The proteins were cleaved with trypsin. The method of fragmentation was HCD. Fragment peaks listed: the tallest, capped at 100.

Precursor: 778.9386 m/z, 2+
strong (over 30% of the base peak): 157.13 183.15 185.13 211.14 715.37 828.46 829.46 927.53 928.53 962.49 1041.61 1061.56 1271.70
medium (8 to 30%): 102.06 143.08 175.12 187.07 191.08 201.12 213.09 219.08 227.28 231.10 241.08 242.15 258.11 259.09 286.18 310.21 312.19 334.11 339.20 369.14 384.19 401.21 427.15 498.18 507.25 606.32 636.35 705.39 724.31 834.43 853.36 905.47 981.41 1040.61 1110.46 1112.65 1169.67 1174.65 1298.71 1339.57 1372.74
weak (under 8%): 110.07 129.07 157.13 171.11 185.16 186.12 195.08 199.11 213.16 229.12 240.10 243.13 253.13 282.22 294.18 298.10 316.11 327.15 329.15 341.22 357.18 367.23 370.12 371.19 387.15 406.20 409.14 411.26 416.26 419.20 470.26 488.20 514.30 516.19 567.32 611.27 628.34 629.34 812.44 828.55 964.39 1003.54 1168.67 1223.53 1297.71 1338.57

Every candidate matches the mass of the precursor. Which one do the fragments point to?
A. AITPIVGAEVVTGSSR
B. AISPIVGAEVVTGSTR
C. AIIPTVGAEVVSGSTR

Candidate A.

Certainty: 0.99
Explained peaks: 175.12 = y1 | 406.20 = y4 | 507.25 = y5 | 606.32 = y6 | 705.39 = y7 | 834.43 = y8 | 905.47 = y9 | 962.49 = y10 | 1061.56 = y11 | 1174.65 = y12 | 1271.70 = y13 | 636.35 = y13++ | 1372.74 = y14 | 185.13 = b2 | 286.18 = b3 | 157.13 = a2 | 240.10 = int GAE-H2O | 258.11 = int GAE | 294.18 = int ITP-H2O | 310.21 = int PIV | 312.19 = int ITP | 341.22 = int IVGA | 357.18 = int VGAE | 367.23 = int PIVG | 411.26 = int TPIV | 567.32 = int PIVGAE | 102.06 = imm E